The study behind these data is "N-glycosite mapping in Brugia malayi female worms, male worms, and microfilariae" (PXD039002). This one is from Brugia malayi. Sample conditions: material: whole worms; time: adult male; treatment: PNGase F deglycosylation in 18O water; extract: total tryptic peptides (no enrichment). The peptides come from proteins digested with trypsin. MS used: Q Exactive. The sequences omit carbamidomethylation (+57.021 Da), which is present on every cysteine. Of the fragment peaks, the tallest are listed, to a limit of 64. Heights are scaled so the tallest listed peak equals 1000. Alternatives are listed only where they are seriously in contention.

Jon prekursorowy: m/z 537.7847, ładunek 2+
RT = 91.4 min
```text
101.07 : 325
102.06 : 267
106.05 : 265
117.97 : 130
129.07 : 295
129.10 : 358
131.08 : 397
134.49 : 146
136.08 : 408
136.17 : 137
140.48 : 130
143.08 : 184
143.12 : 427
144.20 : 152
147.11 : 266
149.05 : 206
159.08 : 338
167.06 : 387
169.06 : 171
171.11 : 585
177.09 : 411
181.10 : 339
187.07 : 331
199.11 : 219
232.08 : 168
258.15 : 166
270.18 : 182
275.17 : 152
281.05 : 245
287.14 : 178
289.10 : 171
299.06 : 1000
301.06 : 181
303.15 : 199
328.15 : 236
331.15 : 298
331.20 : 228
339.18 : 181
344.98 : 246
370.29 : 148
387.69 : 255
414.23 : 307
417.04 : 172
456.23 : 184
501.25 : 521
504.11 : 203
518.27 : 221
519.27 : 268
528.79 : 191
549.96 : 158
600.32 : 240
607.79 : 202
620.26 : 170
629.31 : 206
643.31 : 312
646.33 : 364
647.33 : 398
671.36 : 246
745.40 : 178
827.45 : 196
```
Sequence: VACGIVAVGAAS
ID confidence: very high, 99%
Calculated mass: 1073.5539 Da
Bonds covered: 8 of 11
Protein: Superoxide dismutase [Cu-Zn] (Bm13727, A0A0H5S192)
Protein positions: 147-158
Observed mass: 1073.555 Da
Peak labels: 106.05 = y1 | 177.09 = y2 | 171.11 = b2 | 331.15 = b3 | 501.25 = b5 | 600.32 = b6 | 671.36 = b7 | 827.45 = b9 | 159.08 = y2-H2O | 287.14 = y4-H2O | 143.12 = a2 | 303.15 = a3 | 528.79 = prec-H2O^2 | 270.18 = int(GIV) | 289.10 = int(ACG)